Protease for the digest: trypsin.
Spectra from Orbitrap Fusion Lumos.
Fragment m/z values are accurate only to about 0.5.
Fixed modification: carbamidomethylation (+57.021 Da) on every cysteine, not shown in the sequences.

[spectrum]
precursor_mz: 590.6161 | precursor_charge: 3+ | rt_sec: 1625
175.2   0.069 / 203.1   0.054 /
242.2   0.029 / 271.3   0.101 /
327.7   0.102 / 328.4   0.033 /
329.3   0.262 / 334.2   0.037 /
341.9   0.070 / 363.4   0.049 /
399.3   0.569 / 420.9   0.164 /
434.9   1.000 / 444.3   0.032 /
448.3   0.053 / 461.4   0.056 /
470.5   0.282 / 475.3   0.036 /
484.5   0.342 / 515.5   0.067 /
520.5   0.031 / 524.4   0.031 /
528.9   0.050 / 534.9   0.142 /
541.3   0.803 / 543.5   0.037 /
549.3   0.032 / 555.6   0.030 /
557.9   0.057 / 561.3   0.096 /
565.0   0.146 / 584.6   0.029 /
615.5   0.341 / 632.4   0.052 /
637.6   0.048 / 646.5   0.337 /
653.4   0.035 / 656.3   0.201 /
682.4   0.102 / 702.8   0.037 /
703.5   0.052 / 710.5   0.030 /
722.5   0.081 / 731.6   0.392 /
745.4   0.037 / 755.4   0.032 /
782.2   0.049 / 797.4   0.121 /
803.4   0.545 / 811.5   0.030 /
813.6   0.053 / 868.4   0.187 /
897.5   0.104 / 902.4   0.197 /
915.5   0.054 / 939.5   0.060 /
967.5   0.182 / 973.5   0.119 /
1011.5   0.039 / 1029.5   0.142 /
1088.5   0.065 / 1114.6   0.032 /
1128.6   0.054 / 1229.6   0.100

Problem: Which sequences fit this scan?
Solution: SGFRPHDAVFDPDGPR
Conf.: 99%

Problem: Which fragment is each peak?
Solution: 175.2 y1+, 329.3 y3+, 444.3 y4+, 541.3 y5+, 271.3 y5++, 656.3 y6+, 803.4 y7+, 902.4 y8+, 973.5 y9+, 1088.5 y10+, 813.6 y14++, 448.3 b4+, 682.4 b6+, 341.9 b6++, 797.4 b7+, 399.3 b7++, 868.4 b8+, 434.9 b8++, 967.5 b9+, 484.5 b9++, 1114.6 b10+, 557.9 b10++, 1229.6 b11+, 615.5 b11++, 524.4 y5-NH3+

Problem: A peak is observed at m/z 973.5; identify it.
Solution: The peak at m/z 973.5 belongs to y9+, i.e. the last 9 residues (AVFDPDGPR), charge 1+.

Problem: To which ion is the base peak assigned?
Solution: The ion observed at m/z 434.9 is b8++. It represents the first 8 residues (SGFRPHDA), charge 2+.

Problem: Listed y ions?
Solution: y1, y3, y4, y5, y6, y7, y8, y9, y10 and y14.

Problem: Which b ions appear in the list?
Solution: b4, b6, b7, b8, b9, b10 and b11.